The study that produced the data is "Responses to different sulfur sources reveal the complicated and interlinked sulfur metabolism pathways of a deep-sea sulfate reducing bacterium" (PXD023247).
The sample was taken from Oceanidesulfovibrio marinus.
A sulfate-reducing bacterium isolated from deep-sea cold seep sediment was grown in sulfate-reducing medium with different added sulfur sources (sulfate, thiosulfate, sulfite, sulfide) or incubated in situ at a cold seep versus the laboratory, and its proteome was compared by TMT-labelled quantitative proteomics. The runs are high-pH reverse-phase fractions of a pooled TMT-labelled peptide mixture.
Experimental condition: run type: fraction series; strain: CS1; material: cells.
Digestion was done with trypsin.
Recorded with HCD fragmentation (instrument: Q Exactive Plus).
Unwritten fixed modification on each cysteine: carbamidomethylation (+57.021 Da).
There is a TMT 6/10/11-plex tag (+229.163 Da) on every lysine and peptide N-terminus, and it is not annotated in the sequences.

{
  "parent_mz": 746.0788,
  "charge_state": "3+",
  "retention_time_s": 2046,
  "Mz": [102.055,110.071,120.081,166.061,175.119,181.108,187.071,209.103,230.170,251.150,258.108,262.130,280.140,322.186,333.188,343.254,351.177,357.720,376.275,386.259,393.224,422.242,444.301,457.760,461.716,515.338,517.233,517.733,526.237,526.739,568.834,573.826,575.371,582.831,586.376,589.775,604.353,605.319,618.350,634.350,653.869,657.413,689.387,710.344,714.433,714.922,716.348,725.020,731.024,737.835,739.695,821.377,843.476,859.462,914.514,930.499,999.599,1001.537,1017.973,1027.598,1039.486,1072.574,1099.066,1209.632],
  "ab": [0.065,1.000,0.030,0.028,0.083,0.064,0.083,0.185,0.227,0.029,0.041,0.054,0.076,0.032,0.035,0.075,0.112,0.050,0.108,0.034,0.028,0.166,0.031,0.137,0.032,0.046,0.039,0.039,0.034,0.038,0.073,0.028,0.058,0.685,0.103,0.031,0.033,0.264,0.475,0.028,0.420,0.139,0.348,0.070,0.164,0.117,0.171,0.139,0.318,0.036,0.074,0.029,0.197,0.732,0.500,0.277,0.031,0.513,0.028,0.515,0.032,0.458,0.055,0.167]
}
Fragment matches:
imm. E 102.06
imm. H 110.07
y_1 175.12
internal HA-CO 181.11
internal GE 187.07
internal HA 209.10
intact tag 230.17
internal IH 251.15
internal AGE 258.11
internal HAA 280.14
internal AIH 322.19
y_3 333.19
b_1 343.25
internal HAAA 351.18
internal AIHA 393.22
b_2 444.30
b_3 515.34
b_10-H2O++ 573.83
b_10++ 582.83
b_4 586.38
y_12++ 605.32
b_11++ 618.35
y_6 634.35
b_12++ 653.87
b_5 657.41
b_13++ 689.39
b_6 714.43
b_7 843.48
y_8 859.46
b_8 914.51
y_9 930.50
a_9 999.60
y_10 1001.54
b_9 1027.60
y_11 1072.57
y_12 1209.63
Candidate sequences:
- LTAAAGEAIHAAAPQTSIASR: 0.99
Mods: only the fixed ones | Elemental formula: C93[13C]4H163N28[15N]O31 | Cleavages seen: 16 of 20 | Observed mass: 2235.215 Da | Residues the ladder does not order: P14-Q15, T16-I18, A19-S20